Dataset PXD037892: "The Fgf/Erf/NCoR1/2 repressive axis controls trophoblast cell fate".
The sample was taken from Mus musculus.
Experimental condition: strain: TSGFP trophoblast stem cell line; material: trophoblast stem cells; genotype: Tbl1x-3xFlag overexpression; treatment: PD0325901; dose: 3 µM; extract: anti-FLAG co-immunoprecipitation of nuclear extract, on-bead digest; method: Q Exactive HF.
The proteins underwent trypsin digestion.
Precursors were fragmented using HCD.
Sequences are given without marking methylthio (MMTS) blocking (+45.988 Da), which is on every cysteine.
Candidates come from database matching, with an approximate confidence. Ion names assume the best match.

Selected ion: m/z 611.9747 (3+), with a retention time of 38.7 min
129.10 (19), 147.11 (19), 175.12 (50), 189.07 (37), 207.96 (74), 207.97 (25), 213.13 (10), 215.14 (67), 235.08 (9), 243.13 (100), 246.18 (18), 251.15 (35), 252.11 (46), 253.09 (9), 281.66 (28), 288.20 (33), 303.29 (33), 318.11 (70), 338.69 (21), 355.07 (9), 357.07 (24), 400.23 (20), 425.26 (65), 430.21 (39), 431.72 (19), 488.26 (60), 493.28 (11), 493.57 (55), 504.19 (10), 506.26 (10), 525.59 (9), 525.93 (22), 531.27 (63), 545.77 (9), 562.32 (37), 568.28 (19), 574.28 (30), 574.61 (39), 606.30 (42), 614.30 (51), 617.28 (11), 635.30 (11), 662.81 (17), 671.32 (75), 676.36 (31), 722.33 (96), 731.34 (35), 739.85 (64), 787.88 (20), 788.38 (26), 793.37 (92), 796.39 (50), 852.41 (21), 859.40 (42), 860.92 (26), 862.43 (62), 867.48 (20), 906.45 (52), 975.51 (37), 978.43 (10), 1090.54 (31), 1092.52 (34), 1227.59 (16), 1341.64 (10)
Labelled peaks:
y1	175.12
y2	288.20
y3	425.26
y3 2+	213.13
y4	562.32
y4 2+	281.66
y5	676.36
y5 2+	338.69
y7	862.43
y7 2+	431.72
y8	975.51
y8 2+	488.26
y9	1090.54
y9 2+	545.77
y10	1227.59
y10 2+	614.30
y11	1341.64
y11 2+	671.32
y12 2+	739.85
y12 3+	493.57
y13 2+	796.39
y13 3+	531.27
y14 2+	860.92
y14 3+	574.28
b2	243.13
b4	493.28
b7	859.40
b7 2+	430.21
y6-NH3	788.38
y11-NH3 2+	662.81
y12-NH3 2+	731.34
y13-NH3 2+	787.88
y14-NH3 2+	852.41
b9-H2O 2+	506.26
a2	215.14
p-NH3 3+	606.30
internal LH	251.15
internal HN	252.11
internal HD	253.09
internal HNHD	504.19
y14 3+ M+1	574.61
Match: IELHNHDLGENHHLR
Assignment confidence: very strong, 99%
Not ruled out: nothing close
PTMs: none; Precursor mass error: -0.4 ppm; Intensity explained: 67%; Backbone bonds with an ion: 13 of 14; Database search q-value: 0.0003; Termini: one end was not made by the enzyme; Order not fixed by the main ion series: G9-E10